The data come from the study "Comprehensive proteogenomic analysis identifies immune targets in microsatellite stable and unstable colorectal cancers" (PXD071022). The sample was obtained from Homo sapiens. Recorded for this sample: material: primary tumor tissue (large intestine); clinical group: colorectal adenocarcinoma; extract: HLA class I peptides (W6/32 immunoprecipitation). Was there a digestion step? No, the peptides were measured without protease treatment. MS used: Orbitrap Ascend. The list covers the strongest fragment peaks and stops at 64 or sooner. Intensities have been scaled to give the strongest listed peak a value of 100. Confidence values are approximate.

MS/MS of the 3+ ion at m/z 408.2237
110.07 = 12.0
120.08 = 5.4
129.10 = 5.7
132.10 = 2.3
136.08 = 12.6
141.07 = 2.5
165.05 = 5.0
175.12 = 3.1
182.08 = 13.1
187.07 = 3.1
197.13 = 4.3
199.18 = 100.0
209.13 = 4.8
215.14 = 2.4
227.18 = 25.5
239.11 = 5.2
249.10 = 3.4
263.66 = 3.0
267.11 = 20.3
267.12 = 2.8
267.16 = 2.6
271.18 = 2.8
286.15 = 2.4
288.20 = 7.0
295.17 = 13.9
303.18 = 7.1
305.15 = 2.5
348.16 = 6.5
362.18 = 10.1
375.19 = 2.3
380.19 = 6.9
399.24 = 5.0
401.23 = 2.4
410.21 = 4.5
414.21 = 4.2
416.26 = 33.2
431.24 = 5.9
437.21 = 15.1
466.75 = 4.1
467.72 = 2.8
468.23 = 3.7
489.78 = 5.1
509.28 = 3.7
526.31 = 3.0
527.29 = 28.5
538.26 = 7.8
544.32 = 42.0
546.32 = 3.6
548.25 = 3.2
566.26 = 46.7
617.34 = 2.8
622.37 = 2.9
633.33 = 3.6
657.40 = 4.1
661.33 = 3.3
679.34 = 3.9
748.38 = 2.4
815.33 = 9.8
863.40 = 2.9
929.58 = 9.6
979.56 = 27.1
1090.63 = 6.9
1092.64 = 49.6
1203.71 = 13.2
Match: HEIGELQQRL (99%)
Mods: none
Molecular formula: C52H87N17O17
Calculated monoisotopic mass: 1221.6466 Da
Error: +2.2 ppm
Share of listed intensity explained: 40%
Backbone bonds with an ion: 8 of 9
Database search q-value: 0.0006
Protein's organism: Homo sapiens
Observed mass: 1221.649 Da
Stretches of unproven order: H1-E2
Explained peaks:
- 110.07: imm(H)
- 132.10: y1
- 239.11: a2
- 249.10: b2-H2O
- 267.11: b2
- 271.18: y2-NH3
- 288.20: y2
- 362.18: b3-H2O
- 380.19: b3
- 399.24: y3-NH3
- 416.26: y3
- 437.21: b4
- 468.23: b8++
- 526.31: y4-H2O
- 527.29: y4-NH3
- 538.26: a5
- 544.32: y4
- 548.25: b5-H2O
- 566.26: b5
- 657.40: y5
- 661.33: b6-H2O
- 679.34: b6